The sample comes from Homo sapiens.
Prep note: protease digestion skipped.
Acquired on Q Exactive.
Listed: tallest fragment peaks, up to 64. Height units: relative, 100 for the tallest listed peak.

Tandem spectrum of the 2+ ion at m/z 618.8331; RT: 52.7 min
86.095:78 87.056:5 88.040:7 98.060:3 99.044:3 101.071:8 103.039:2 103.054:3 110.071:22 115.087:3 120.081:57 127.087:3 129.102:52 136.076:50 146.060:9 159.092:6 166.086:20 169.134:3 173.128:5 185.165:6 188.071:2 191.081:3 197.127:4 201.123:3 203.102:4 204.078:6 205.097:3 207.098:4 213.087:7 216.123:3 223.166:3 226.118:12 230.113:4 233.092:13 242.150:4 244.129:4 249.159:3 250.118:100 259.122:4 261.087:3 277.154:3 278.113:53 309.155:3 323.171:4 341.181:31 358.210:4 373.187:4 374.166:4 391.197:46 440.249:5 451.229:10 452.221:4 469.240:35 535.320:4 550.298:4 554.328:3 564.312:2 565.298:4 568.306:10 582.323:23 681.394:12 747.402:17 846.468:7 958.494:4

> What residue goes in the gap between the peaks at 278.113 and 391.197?
Subtraction gives 113.084, which matches the residue mass of leucine or isoleucine (L/I) (113.084).

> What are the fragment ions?
- 166.086: y(1) +F
- 535.320: y(4) +KQI
- 747.402: y(6) +PD
- 846.468: y(7) +V
- 278.113: b(2) +NY
- 391.197: b(3) +I
- 958.494: b(8)
- 261.087: b(2)-NH3
- 373.187: b(3)-H2O
- 374.166: b(3)-NH3
- 87.056: a(1)
- 250.118: a(2)
- 169.134: VP-CO internal
- 197.127: VP internal
- 213.087: PD internal
- 242.150: QI internal
- 244.129: DK internal
- 249.159: YI-CO internal
- 277.154: YI internal
- 341.181: PDK internal
- 440.249: VPDK internal
- 469.240: PDKQ internal
- 582.323: PDKQI internal
- 86.095: L/I immonium
- 88.040: D immonium
- 101.071: Q immonium
- 120.081: F immonium
- 136.076: Y immonium

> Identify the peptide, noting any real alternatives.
{"NYIVPDKQIF": "99%"}

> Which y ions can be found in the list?
y1, y4, y6 and y7.